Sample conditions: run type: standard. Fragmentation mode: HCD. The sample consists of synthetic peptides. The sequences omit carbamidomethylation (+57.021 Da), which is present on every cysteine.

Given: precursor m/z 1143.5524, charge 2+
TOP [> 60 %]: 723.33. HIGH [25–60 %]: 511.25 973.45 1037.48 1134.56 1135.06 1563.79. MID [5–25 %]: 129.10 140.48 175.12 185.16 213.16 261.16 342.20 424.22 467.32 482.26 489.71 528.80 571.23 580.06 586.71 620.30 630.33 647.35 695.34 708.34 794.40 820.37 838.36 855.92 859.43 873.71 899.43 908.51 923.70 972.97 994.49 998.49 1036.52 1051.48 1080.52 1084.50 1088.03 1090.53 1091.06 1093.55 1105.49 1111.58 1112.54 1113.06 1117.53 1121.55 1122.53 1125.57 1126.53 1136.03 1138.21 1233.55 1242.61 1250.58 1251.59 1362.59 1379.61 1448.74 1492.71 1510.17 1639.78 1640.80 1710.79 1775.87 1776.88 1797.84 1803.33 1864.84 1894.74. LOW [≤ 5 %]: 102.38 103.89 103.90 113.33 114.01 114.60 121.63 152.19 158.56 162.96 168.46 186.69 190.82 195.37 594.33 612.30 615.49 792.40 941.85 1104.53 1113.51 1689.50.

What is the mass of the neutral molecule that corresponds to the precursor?
The expression (m/z − 1.00728) × 2 evaluates to 2285.090 Da.

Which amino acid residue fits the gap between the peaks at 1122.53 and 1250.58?
The difference is 128.05, which corresponds to glutamine (Q), residue mass 128.06.

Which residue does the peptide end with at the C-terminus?
Lysine, i.e. K.

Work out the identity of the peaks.
261.16 y2 +NK | 424.22 y3 +Y | 511.25 y4 +S | 723.33 y6 +PD | 838.36 y7 +D | 1122.53 y9 +QR | 1250.58 y10 +Q | 1379.61 y11 +E | 1492.71 y12 +L | 1639.78 y13 +F | 1710.79 y14 +A | 855.92 y14^2+ | 1797.84 y15 +S | 899.43 y15^2+ | 972.97 y16^2+ +F | 1037.48 y17^2+ +E | 213.16 b2 +LV | 342.20 b3 +E | 647.35 b6 +FSA | 794.40 b7 +F | 1036.52 b9 +LE | 1448.74 b12 +QQR | 1563.79 b13 +D | 1775.87 b15 +PD | 129.10 y1-H2O | 1104.53 y9-H2O | 1105.49 y9-NH3 | 1233.55 y10-NH3 | 1362.59 y11-NH3 | 185.16 a2 | 1134.56 precursor-H2O^2+ | 1135.06 precursor-NH3^2+ | 1251.59 y10 isotope | 1640.80 y13 isotope | 1776.88 b15 isotope

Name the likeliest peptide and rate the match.
LVEFSAFLEQQRDPDSYNK
ID confidence: near certain

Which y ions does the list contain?
y2, y3, y4, y6, y7, y9, y10, y11, y12, y13, y14, y15, y16 and y17.

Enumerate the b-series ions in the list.
b2, b3, b6, b7, b9, b12, b13 and b15.